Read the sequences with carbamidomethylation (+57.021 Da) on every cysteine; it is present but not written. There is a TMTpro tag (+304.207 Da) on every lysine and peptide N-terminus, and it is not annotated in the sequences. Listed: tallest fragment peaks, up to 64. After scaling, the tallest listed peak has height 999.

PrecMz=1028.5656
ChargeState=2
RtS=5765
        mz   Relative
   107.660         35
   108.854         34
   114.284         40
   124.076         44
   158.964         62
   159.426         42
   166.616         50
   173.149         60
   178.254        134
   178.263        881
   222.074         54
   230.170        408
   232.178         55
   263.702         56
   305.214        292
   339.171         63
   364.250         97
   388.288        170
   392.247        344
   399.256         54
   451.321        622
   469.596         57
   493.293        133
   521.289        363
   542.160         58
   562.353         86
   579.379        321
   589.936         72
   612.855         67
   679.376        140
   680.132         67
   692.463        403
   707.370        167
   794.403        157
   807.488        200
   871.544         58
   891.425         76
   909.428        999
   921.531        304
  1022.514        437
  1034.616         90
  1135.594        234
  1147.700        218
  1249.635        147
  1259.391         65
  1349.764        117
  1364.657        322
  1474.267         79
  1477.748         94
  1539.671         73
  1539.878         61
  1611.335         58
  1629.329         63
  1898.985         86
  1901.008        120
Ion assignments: 305.214 -> cleaved tag | 364.250 -> a1 | 392.247 -> b1 | 451.321 -> y1 | 493.293 -> a2 | 521.289 -> b2 | 562.353 -> y2-NH3 | 579.379 -> y2 | 679.376 -> a3 | 692.463 -> y3 | 707.370 -> b3 | 794.403 -> b4 | 807.488 -> y4 | 909.428 -> b5 | 921.531 -> y5 | 1022.514 -> b6 | 1034.616 -> y6 | 1135.594 -> b7 | 1147.700 -> y7 | 1249.635 -> b8 | 1349.764 -> y9 | 1364.657 -> b9 | 1477.748 -> b10
Potential peptides:
1. SEWSDLLNDLQK	99%
Modified residues: only the fixed ones
Formula: C79[13C]14H148N18[15N]4O29
Intensity explained: 66%
Species: Mus musculus
Measured neutral mass: 2055.117 Da

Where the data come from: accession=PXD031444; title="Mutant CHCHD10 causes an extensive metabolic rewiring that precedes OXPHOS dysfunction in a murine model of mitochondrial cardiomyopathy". Species of origin: Mus musculus. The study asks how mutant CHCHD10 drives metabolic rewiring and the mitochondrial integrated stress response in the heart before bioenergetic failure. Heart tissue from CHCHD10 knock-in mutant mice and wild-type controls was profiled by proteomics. The sample: material: heart. The digest was prepared with trypsin. Acquisition details: instrument Orbitrap Fusion Lumos, fragmentation HCD.